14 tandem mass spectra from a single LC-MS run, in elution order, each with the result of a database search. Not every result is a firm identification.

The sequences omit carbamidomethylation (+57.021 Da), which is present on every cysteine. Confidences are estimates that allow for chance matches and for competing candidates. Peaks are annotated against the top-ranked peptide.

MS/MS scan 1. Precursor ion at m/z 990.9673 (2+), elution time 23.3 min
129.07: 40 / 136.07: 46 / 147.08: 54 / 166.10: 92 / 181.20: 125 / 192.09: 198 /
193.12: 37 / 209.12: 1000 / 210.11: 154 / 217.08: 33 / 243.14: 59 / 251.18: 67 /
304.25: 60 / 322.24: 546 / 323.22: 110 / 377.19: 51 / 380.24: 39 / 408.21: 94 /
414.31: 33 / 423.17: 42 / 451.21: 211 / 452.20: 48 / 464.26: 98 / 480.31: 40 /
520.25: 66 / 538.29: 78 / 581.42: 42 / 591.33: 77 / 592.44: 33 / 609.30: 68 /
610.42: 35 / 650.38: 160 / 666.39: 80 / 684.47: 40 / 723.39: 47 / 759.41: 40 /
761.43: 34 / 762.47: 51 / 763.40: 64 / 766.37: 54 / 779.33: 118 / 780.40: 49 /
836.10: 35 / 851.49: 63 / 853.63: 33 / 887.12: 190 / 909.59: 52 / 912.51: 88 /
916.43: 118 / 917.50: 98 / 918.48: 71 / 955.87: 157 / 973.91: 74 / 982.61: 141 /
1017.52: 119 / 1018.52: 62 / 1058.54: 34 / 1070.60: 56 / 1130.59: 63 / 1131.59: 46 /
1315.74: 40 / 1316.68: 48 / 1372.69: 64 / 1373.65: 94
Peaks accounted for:
  147.08 y1
  377.19 y3
  464.26 y4
  209.12 b2
  322.24 b3
  451.21 b4
  538.29 b5
  609.30 b6
  666.39 b7
  723.39 b8
  851.49 b9
  129.07 y1-H2O
  761.43 y7-NH3
  192.09 b2-NH3
  304.25 b3-H2O
  520.25 b5-H2O
  591.33 b6-H2O
  181.20 a2
  423.17 a4
  581.42 a6
  452.20 b4 isotope
  610.42 b6 isotope
Candidate sequences: {"AHLESAGGQLTHEGQSTEK isolated at M+1": "strong, 90%"}

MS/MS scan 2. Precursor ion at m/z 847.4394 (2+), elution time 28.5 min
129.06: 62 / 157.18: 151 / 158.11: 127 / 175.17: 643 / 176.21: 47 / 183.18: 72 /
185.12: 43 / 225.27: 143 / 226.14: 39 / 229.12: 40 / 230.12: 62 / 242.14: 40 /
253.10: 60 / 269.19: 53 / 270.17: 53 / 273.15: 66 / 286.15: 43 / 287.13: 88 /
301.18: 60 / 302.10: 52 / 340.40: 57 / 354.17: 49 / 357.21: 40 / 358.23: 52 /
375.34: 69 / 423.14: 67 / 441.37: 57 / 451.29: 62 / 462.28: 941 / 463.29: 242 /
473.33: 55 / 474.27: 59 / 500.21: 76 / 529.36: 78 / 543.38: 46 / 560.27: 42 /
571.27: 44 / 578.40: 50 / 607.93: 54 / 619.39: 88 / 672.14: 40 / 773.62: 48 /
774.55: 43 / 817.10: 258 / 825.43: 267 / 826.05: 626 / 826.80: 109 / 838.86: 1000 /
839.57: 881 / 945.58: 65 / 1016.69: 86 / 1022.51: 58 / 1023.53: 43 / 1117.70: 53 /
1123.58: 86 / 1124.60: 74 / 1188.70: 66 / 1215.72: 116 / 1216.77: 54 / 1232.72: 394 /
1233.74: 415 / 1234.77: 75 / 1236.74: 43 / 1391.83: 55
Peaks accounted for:
  175.17 y1
  375.34 y3
  462.28 y4
  1022.51 y10
  1123.58 y11
  1236.74 y12
  571.27 b5
  773.62 b7
  945.58 b9
  1016.69 b10
  1117.70 b11
  1232.72 b12
  157.18 y1-H2O
  286.15 y2-H2O
  287.13 y2-NH3
  358.23 y3-NH3
  560.27 y5-NH3
  253.10 b2-NH3
  340.40 b3-NH3
  441.37 b4-NH3
  1215.72 b12-NH3
  543.38 a5
  838.86 p-H2O++
  463.29 y4 isotope
  1023.53 y10 isotope
  1124.60 y11 isotope
  1216.77 b12-NH3 isotope
Candidate sequences: {"RLSTITTATATDSAER": "very strong, 99%"}

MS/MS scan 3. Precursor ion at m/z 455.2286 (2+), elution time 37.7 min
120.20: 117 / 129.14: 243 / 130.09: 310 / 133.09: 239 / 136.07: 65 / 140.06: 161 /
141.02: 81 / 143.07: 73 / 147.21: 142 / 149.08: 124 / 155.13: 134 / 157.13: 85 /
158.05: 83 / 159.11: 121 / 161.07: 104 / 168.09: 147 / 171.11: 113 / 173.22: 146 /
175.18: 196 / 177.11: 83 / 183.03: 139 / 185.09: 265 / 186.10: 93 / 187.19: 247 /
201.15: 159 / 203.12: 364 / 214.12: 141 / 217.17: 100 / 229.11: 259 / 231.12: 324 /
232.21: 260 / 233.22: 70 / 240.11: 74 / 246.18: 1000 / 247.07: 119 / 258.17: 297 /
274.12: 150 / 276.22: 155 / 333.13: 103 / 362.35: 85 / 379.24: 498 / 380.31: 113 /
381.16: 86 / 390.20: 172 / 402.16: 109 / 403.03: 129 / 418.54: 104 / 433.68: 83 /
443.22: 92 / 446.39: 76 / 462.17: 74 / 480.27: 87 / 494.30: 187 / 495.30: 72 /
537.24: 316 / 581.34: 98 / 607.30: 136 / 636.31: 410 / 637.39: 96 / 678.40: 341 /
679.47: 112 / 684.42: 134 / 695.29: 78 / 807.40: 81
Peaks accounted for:
  147.21 y1
  276.22 y2
  480.27 y4
  537.24 y5
  636.31 y6
  274.12 b2
  129.14 y1-H2O
  130.09 y1-NH3
  258.17 y2-H2O
  462.17 y4-H2O
  133.09 a1
  246.18 a2
  446.39 p-H2O++
  120.20 imm F
  637.39 y6 isotope
Candidate sequences: {"CLVGGFEK": "strong, 90%"}

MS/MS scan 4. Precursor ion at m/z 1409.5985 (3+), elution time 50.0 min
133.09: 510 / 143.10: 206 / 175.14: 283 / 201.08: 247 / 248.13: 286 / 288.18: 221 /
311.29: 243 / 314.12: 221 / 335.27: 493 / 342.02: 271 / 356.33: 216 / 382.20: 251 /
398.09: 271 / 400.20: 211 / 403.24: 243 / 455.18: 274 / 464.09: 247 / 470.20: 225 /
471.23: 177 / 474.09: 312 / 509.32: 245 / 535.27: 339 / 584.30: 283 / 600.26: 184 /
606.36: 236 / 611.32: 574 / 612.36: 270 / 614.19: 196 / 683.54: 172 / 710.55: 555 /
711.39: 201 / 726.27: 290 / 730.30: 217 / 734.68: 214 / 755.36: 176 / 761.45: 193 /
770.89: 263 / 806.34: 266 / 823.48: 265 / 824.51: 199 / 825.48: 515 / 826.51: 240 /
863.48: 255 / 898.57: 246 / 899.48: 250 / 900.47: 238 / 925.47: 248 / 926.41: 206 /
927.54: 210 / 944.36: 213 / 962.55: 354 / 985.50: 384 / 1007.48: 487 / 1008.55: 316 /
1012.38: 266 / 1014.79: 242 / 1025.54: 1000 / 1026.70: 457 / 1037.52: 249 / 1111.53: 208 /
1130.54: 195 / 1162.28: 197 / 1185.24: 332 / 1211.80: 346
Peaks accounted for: none
Candidate sequences: unassigned

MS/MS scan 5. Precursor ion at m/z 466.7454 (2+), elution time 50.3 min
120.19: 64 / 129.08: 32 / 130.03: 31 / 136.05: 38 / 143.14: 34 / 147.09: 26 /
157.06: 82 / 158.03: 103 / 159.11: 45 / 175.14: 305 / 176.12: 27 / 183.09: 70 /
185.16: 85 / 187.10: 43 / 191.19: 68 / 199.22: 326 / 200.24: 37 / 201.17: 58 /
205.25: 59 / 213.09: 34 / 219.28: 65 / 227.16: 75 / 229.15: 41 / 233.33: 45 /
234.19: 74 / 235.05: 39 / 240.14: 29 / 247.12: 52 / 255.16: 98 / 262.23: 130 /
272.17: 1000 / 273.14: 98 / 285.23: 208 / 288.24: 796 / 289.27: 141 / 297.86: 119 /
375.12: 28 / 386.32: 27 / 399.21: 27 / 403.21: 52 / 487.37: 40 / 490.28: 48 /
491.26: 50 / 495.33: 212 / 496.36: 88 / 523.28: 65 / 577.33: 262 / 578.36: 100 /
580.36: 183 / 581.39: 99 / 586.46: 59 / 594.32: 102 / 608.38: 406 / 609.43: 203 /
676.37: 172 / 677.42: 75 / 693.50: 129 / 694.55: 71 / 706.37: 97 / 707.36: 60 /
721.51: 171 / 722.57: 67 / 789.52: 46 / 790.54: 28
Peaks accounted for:
  175.14 y1
  272.17 y2
  706.37 y6
  227.16 b2
  399.21 b4
  157.06 y1-H2O
  158.03 y1-NH3
  255.16 y2-NH3
  199.22 a2
  120.19 imm F
Candidate sequences: {"LIGDFDPR": "weak, 40%"}

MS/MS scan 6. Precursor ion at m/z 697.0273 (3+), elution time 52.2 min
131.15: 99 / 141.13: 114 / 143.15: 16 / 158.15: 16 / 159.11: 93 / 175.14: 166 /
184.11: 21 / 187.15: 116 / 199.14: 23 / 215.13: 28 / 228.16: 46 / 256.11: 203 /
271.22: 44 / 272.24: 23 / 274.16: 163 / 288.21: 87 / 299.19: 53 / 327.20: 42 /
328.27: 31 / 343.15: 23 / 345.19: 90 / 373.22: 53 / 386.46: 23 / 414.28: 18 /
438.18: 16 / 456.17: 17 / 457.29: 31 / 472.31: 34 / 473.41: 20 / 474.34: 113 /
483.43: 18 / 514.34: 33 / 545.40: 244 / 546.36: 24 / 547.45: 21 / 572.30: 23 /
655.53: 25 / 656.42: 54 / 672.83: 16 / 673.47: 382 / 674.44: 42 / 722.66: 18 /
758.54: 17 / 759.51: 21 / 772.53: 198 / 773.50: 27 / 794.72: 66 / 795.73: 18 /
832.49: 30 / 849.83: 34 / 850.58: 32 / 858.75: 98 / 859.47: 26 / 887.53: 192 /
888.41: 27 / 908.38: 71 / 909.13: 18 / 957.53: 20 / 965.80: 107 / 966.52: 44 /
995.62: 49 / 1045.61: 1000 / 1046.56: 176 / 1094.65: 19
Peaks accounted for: none
Candidate sequences: unidentified

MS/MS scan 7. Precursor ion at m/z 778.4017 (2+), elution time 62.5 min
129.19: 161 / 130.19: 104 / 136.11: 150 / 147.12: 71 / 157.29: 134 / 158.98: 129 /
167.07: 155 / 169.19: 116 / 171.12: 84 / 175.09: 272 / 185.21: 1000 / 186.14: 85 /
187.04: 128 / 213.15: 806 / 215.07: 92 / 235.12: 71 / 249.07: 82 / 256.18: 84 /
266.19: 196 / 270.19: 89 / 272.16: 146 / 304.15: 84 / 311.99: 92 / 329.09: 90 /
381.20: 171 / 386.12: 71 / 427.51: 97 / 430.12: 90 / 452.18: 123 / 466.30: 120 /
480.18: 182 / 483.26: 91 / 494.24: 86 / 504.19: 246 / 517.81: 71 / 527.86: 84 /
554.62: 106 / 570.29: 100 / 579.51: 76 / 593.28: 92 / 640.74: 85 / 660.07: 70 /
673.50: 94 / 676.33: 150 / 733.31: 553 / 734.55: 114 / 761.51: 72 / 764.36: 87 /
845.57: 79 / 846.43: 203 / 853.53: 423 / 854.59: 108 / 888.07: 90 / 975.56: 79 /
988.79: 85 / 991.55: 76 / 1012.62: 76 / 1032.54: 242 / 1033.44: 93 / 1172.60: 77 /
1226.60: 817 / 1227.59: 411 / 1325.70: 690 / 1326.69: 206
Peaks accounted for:
  175.09 y1
  386.12 y4
  570.29 y6
  213.15 b2
  215.07 y2-NH3
  272.16 y3-NH3
  185.21 a2
Candidate sequences: {"LVDDELATELAPGGR": "very weak, 30%"}

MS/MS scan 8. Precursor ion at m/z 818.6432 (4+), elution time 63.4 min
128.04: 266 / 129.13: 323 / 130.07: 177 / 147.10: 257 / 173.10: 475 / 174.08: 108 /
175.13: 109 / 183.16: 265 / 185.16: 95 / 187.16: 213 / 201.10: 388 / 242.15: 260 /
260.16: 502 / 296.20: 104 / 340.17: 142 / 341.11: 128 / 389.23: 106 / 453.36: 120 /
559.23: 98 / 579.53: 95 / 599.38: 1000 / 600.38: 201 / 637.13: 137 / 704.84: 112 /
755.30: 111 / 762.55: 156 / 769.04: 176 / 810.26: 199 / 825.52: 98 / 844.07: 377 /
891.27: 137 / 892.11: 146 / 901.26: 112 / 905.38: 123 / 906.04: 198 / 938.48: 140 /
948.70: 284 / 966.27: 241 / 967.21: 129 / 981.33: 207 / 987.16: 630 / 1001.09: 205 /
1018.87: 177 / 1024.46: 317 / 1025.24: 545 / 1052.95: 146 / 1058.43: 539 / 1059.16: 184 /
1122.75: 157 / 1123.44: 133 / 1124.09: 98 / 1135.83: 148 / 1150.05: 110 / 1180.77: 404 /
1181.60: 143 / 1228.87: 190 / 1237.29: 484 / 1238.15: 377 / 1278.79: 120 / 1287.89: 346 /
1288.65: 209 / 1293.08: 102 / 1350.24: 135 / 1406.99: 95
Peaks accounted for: none
Candidate sequences: none found

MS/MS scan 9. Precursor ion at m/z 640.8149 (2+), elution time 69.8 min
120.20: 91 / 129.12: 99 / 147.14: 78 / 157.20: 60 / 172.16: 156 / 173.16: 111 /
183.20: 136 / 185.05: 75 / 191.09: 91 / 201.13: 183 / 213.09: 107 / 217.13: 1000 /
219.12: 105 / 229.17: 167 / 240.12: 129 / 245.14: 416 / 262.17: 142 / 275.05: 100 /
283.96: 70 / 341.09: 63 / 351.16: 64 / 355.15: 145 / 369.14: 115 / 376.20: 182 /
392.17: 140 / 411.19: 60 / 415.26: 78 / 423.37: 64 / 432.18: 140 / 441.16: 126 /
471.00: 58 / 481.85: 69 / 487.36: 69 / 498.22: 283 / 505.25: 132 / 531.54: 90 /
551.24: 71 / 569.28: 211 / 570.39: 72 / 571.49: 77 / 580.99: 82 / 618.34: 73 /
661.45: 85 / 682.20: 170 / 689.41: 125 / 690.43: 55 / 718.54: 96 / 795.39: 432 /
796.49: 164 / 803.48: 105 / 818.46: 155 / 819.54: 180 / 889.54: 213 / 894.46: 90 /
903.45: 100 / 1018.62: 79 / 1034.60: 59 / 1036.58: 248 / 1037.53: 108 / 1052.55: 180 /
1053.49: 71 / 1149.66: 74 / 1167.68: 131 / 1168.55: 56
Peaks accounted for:
  147.14 y1
  432.18 b3
  618.34 b4
  689.41 b5
  803.48 b6
  129.12 y1-H2O
  415.26 b3-NH3
  690.43 b5 isotope
Candidate sequences: {"QM[Oxidation]RWANAM[Oxidation]LK": "weak, 40%"}

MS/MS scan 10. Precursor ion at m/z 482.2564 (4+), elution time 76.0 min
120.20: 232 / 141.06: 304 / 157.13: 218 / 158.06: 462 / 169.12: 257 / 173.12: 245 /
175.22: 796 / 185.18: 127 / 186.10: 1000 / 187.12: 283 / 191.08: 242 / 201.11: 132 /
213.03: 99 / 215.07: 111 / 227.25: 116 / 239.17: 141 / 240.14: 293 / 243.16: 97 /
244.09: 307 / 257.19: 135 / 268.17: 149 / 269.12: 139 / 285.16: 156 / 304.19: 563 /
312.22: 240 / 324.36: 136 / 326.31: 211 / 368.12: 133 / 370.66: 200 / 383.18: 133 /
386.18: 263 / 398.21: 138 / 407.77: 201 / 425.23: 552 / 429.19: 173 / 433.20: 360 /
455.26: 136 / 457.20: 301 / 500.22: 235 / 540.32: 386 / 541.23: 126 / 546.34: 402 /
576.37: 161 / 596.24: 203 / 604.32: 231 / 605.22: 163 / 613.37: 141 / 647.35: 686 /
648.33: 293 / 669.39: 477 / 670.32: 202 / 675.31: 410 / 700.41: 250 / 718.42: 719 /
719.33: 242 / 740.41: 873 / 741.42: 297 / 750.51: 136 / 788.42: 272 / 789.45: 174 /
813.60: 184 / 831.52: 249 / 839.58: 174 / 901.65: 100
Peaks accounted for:
  175.22 y1
  312.22 y2
  425.23 y3
  540.32 y4
  669.39 y5
  740.41 y6
  839.58 y7
  457.20 b4
  604.32 b5
  675.31 b6
  788.42 b7
  158.06 y1-NH3
  201.11 b2-H2O
  191.08 a2
  120.20 imm F
  541.23 y4 isotope
  670.32 y5 isotope
  741.42 y6 isotope
  789.45 b7 isotope
Candidate sequences: {"AFTHFALLANVAEDIHR isolated at M+1": "strong, 90%"}

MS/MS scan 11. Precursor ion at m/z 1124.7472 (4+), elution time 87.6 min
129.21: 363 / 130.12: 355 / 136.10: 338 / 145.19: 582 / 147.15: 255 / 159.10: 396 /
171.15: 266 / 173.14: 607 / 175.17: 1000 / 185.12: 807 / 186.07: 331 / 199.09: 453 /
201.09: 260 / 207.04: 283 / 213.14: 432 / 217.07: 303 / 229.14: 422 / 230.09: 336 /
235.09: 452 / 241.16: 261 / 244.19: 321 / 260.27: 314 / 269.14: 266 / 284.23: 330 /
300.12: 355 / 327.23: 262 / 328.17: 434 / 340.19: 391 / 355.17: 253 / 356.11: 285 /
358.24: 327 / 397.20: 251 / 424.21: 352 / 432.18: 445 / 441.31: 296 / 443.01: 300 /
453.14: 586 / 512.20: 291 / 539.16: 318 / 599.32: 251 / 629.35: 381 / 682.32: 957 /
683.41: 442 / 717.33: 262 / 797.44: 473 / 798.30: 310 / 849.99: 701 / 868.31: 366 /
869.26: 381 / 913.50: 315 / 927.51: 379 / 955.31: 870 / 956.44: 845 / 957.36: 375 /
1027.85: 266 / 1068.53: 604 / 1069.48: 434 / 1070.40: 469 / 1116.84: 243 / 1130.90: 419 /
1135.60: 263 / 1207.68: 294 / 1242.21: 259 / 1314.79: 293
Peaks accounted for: none
Candidate sequences: not identified

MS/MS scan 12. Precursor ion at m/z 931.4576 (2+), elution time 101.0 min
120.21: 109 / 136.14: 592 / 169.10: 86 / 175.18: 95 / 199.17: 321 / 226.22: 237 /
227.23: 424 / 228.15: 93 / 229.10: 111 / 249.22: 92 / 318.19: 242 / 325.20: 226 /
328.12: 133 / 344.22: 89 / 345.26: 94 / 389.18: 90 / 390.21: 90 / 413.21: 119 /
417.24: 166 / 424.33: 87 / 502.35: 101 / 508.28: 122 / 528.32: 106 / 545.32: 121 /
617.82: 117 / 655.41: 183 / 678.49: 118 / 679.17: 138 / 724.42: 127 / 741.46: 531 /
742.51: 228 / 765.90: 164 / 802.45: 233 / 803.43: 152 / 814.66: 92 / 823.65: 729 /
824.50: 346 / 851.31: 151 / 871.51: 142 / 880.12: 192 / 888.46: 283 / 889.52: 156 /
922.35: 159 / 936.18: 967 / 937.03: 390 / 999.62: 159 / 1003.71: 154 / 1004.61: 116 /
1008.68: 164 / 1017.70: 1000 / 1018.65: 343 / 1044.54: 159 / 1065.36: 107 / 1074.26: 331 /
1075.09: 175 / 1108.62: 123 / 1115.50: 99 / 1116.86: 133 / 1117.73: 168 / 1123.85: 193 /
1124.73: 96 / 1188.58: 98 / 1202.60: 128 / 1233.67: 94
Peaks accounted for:
  175.18 y1
  888.46 y7
  1017.70 y8
  1233.67 y10
  344.22 y2-NH3
  871.51 y7-NH3
  1115.50 y9-NH3
  922.35 p-H2O++
  889.52 y7 isotope
  1018.65 y8 isotope
Candidate sequences: {"FRPDITDELGELDWR": "weak, 40%"}

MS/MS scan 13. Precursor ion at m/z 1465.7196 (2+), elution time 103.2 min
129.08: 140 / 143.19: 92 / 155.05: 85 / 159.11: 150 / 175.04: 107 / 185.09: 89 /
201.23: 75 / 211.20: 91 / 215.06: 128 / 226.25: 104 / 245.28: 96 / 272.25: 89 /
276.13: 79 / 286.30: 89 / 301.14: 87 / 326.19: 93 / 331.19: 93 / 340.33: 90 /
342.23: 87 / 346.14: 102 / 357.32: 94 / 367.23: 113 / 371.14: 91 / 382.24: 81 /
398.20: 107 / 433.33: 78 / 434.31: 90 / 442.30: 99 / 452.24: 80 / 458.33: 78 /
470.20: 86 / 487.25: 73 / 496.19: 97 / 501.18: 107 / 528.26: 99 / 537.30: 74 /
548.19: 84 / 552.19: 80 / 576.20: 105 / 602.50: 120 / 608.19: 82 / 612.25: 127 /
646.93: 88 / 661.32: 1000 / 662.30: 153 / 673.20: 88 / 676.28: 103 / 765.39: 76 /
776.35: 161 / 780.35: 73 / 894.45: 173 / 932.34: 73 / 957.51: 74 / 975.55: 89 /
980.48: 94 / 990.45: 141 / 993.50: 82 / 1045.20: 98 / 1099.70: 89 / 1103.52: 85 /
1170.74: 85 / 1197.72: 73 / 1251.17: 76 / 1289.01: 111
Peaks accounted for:
  175.04 y1
  661.32 y5
  776.35 y6
  990.45 y8
  528.26 b4
  894.45 b8
  993.50 b9
  433.33 y3-H2O
  975.55 b9-H2O
  1103.52 b10-H2O
  272.25 a2
  765.39 a7
  159.11 imm W
  662.30 y5 isotope
Candidate sequences: {"LWLDAGHTVQYVQNVTDVDDPLFER": "strong, 90%"}

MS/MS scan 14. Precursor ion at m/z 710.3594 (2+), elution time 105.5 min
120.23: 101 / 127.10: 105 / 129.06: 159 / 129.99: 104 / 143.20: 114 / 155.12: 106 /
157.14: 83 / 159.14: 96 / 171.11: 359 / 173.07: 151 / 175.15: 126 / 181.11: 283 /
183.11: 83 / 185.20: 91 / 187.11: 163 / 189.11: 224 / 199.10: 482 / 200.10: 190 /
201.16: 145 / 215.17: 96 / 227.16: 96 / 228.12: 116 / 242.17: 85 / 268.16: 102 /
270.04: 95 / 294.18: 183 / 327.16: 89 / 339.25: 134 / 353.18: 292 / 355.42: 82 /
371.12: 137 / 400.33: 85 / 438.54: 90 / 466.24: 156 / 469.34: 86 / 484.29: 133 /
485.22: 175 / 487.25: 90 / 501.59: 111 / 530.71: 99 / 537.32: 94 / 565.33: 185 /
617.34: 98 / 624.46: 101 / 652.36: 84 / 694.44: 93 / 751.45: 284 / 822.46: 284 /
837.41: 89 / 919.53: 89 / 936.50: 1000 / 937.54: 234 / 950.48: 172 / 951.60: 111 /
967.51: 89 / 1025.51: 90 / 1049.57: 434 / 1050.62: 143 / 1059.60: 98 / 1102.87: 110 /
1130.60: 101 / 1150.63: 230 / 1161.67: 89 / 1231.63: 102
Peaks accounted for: none
Candidate sequences: no confident match

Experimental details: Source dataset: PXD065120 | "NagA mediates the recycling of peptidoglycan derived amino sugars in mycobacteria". The analysed material came from Mycolicibacterium smegmatis. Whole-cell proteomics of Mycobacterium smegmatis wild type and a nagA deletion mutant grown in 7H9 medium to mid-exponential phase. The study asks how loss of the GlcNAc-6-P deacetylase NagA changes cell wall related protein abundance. Sample conditions: material: whole cells; medium: Middlebrook 7H9; time: mid-exponential phase (OD600 0.8); genotype: wild type. The sample was digested using trypsin. The mass spectrometer was Orbitrap Fusion. Low-resolution MS/MS; allow 0.5 m/z on fragment masses.